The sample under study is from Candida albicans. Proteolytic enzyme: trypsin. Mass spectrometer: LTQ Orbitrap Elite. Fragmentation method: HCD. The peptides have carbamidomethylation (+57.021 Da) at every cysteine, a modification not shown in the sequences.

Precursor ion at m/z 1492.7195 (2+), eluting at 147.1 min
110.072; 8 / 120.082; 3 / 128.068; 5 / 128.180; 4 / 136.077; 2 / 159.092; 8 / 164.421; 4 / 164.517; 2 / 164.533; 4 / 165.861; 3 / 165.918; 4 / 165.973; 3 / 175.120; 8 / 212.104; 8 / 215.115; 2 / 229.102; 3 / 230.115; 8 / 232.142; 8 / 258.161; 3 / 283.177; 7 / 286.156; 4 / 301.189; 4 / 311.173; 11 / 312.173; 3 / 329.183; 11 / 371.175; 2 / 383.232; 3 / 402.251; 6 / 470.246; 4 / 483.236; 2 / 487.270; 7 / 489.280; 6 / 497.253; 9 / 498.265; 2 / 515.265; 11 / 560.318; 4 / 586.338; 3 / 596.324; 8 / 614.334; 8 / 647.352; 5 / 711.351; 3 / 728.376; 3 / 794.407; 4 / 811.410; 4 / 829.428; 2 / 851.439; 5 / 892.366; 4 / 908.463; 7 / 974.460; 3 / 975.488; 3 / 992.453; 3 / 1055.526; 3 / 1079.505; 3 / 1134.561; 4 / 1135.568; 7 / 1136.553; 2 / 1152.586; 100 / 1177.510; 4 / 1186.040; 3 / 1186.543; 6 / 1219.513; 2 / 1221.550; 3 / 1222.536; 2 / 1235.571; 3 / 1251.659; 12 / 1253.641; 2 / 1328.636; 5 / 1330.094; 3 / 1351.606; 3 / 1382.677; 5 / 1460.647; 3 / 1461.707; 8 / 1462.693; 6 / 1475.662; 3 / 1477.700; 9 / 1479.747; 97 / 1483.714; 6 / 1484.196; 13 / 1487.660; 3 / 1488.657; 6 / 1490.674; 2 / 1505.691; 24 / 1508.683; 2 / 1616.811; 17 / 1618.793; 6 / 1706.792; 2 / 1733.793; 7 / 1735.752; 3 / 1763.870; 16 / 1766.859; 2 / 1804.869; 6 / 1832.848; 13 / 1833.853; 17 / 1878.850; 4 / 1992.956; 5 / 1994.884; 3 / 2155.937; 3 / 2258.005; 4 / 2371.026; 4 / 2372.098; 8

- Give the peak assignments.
  y1 +R 175.120
y2 +G 232.142
y4 +GI 402.251
y5 +S 489.280
y6 +A 560.318
y7 +S 647.352
y8 +F 794.407
y9 +G 851.439
y10 +G 908.463
y11 +F 1055.526
y12 +P 1152.586
y13 +V 1251.659
y14 +M 1382.677
y15 +P 1479.747
y16 +H 1616.811
y17 +F 1763.870
y19 +ND 1992.956
y22^2 +NTY 1186.040
y23^2 +V 1235.571
y24^2 +W 1328.636
b3 +AGT 230.115
b4 +V 329.183
b5 +W 515.265
b6 +V 614.334
b7 +N 728.376
b8 +T 829.428
b11 +YND 1221.550
b13 +FH 1505.691
b15 +PM 1733.793
b16 +V 1832.848
y2-NH3 215.115
y12-H2O 1134.561
y12-NH3 1135.568
b3-H2O 212.104
b4-H2O 311.173
b5-H2O 497.253
b6-H2O 596.324
b7-NH3 711.351
b8-H2O 811.410
b12-NH3 1351.606
b13-H2O 1487.660
b13-NH3 1488.657
a4 301.189
a5 487.270
a6 586.338
a13 1477.700
precursor-H2O^2 1483.714
precursor-NH3^2 1484.196
int(PM) 229.102
int(VW-CO) 258.161
int(VW) 286.156
imm(H) 110.072
imm(F) 120.082
imm(Y) 136.077
imm(W) 159.092
y22^2 iso1 1186.543
b16 iso1 1833.853

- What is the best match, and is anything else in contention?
  AGTVWVNTYNDFHPMVPFGGFSASGIGR, near certain, 99%

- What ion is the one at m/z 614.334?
  What appears at m/z 614.334 is b6, namely the first 6 residues (AGTVWV), charge 1+.

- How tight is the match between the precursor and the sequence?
  Error in ppm: +5.7 (calculated m/z 1492.7110).

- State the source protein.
  Aldehyde dehydrogenase (NAD(P)(+)) (ALD5, A0A1D8PGT5), residues 448 to 475.